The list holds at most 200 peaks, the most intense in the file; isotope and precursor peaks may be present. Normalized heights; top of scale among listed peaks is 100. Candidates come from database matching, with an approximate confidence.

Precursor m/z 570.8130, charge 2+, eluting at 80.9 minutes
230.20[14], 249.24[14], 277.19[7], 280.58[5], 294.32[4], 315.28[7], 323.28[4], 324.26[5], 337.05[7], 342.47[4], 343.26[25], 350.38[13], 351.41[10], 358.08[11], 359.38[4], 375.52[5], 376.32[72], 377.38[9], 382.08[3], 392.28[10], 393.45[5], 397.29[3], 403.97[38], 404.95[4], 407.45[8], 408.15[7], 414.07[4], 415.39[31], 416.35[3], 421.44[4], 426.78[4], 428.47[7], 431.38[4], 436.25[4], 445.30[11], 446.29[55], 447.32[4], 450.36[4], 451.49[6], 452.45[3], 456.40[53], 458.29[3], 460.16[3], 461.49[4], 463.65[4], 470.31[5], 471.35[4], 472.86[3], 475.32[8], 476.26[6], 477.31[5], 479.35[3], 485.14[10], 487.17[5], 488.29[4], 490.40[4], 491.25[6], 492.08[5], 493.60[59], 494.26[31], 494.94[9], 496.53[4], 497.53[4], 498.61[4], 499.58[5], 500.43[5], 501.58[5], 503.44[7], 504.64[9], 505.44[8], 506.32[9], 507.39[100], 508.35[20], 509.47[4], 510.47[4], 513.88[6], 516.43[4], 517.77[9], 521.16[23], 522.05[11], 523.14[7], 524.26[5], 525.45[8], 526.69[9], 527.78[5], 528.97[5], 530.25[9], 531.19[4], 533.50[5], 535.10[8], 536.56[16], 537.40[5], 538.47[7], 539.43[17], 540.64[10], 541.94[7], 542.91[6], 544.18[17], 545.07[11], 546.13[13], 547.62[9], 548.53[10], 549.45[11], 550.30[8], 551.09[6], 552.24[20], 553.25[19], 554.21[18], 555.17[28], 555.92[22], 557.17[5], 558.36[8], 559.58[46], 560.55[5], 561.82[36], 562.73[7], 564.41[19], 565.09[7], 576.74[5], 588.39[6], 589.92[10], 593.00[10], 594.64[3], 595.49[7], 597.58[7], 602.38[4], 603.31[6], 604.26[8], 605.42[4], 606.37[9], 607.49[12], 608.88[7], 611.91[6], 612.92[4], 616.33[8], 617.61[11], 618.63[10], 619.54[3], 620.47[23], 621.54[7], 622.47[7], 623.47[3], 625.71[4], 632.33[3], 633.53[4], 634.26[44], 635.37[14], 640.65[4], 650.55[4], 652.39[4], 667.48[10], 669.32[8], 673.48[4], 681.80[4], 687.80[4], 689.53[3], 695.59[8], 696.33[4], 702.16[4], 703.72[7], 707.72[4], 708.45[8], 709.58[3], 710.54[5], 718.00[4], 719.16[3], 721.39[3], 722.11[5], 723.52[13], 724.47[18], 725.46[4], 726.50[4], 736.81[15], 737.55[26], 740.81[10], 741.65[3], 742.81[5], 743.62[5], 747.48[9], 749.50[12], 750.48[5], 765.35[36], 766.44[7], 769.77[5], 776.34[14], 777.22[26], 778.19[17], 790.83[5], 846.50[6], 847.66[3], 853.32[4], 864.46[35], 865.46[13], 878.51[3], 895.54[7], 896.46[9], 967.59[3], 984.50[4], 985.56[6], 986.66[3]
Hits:
  YLDELMK(tmt): 0.95
Theoretical neutral mass: 1139.6099 Da
Mass error: +1.3 ppm
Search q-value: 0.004
Protein: Ras GTPase-activating-like protein IQGAP1 (IQGAP1, P46940)
Position in protein: 497-503
Protein's organism: Homo sapiens
Measured neutral mass: 1139.611 Da
Order taken from the database: Y1-L2
Ions assigned:
* 507.39 = y2
* 376.32 = y1
* 634.26 = b5
* 561.82 = parent-H2O++
* 765.35 = b6
* 864.46 = y5
* 620.47 = y3
* 521.16 = b4
* 508.35 = y2 M+1
* 635.37 = b5 M+1
* 249.24 = a2
* 865.46 = y5 M+1
* 749.50 = y4
* 392.28 = b3
* 377.38 = y1 M+1
* 616.33 = b5-H2O
* 621.54 = y3 M+1
* 277.19 = b2
* 766.44 = b6 M+1
* 846.50 = y5-H2O
* 750.48 = y4 M+1
* 847.66 = y5-H2O M+1

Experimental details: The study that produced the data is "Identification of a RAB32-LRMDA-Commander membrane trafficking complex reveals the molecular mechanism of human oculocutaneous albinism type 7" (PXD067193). This one is from Homo sapiens. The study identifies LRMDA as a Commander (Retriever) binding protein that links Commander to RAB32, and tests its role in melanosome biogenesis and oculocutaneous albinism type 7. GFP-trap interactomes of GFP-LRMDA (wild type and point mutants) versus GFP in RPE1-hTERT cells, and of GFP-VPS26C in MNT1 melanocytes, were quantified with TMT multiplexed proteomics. Recorded for this sample: material: GFP-trap pulldown from cultured cells; treatment: GFP-trap pull-down; method: TMT 10plex, high-pH fractionated, SPS-MS3, Proteome Discoverer result file. The proteins were cleaved with trypsin. These are CID spectra. MS2 resolution: low (0.5 m/z tolerance).